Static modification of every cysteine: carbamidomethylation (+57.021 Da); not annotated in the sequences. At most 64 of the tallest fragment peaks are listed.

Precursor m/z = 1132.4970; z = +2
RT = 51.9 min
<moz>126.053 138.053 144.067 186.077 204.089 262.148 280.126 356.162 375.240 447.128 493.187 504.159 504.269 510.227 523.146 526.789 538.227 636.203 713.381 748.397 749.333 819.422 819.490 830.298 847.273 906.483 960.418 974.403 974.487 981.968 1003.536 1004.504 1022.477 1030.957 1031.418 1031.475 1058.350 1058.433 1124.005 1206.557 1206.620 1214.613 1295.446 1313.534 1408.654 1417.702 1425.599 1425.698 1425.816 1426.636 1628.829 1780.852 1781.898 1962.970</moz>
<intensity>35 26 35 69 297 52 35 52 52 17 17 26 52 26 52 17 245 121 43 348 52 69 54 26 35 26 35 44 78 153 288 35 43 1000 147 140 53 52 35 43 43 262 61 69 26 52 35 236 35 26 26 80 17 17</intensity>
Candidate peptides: unassigned

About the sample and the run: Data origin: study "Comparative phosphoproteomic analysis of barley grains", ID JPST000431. The study asks how abscisic acid signalling through protein phosphorylation changes during after-ripening, when barley seed dormancy is lost. Phosphoproteomes of embryos from barley grains were compared. Recorded for this sample: organism: Hordeum vulgare; material: seed embryo; extract: phosphopeptide enrichment (HAMMOC). Protease: trypsin. Source instrument: TripleTOF 5600.